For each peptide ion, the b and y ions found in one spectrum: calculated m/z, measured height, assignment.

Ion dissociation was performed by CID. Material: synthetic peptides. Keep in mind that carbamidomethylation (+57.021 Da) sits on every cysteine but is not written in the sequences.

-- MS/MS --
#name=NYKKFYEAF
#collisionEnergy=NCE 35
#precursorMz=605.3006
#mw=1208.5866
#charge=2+
       M/Z  abundance assignment
   237.123       0.28         y2
   278.114       0.26         b2
   341.190       0.02       b5++
   366.166       0.06         y3
   406.208       0.08         b3
   422.721       0.05       b6++
   466.747       0.19       y7++
   487.243       0.19       b7++
   522.761       0.93       b8++
   529.229       0.09         y4
   534.303       0.10         b4
   548.279       0.48       y8++
   676.298       0.08         y5
   681.372       0.21         b5
   804.393       0.67         y6
   844.435       0.25         b6
   932.488       1.00         y7
   973.478       0.37         b7
  1044.515       0.11         b8
  1095.551       0.02         y8

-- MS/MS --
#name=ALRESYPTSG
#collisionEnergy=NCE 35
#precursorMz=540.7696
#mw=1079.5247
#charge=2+
       M/Z  abundance assignment
   163.071       0.03         y2
   341.230       0.02         b3
   361.172       0.64         y4
   409.214       0.06       b7++
   459.738       0.17       b8++
   470.272       0.03         b4
   503.254       0.39       b9++
   505.251       0.05       y9++
   524.235       0.08         y5
   557.304       0.07         b5
   720.367       1.00         b6
   740.310       0.02         y7
   817.420       0.01         b7
   896.411       0.03         y8
   918.468       0.24         b8

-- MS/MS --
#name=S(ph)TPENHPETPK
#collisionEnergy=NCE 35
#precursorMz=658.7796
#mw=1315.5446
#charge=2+
       M/Z  abundance assignment
   244.166       0.06         y2
   345.213       0.09         y3
   524.757       1.00       y9++
   571.309       0.23         y5
   575.280       0.42      y10++
   609.192       0.11         b5
   708.367       0.06         y6
   746.250       0.11         b6
   822.410       0.05         y7
   951.453       0.03         y8
   972.346       0.04         b8
  1048.506       0.02         y9
  1073.394       0.03         b9

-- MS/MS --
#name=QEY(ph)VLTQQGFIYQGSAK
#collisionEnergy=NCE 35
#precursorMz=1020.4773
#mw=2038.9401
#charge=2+
       M/Z  abundance assignment
   362.203       0.09         y4
   457.243       0.02       y8++
   485.753       0.02       y9++
   490.262       0.14         y5
   501.138       0.07         b3
   549.783       0.01      y10++
   600.207       0.07         b4
   653.325       0.55         y6
   664.336       0.02      y12++
   713.291       0.14         b5
   720.878       0.07      y13++
   766.409       0.29         y7
   770.412       0.07      y14++
   814.338       0.06         b6
   891.927       0.07      y15++
   913.478       0.26         y8
   942.397       0.22         b7
   956.448       0.27      y16++
   970.499       1.00         y9
  1070.455       0.14         b8
  1098.558       0.69        y10
  1127.477       0.06         b9
  1226.616       0.42        y11
  1274.545       0.12        b10
  1327.664       0.80        y12
  1387.629       0.19        b11
  1440.748       0.42        y13
  1539.817       0.08        y14
  1550.693       0.08        b12
  1678.751       0.03        b13
  1735.773       0.02        b14
  1782.846       0.02        y15
  1893.842       0.01        b16

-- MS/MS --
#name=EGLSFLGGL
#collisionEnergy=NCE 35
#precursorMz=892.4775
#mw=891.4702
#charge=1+
       M/Z  abundance assignment
   300.155       0.09         b3
   359.229       0.15         y4
   387.187       0.11         b4
   506.297       0.43         y5
   534.256       0.28         b5
   593.329       0.33         y6
   647.340       1.00         b6
   704.361       0.44         b7
   706.413       0.17         y7
   761.383       0.85         b8
   763.435       0.07         y8

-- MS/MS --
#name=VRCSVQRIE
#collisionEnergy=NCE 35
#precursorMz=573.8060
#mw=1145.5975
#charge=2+
       M/Z  abundance assignment
   256.177       0.07         b2
   261.145       0.04         y2
   365.687       0.02       b6++
   416.207       0.03         b3
   417.246       0.09         y3
   443.737       1.00       b7++
   446.221       0.02       y7++
   500.279       0.30       b8++
   503.239       0.05         b4
   524.272       0.07       y8++
   545.304       0.10         y4
   602.308       0.17         b5
   644.373       0.07         y5
   730.366       0.15         b6
   731.405       0.19         y6
   891.435       0.34         y7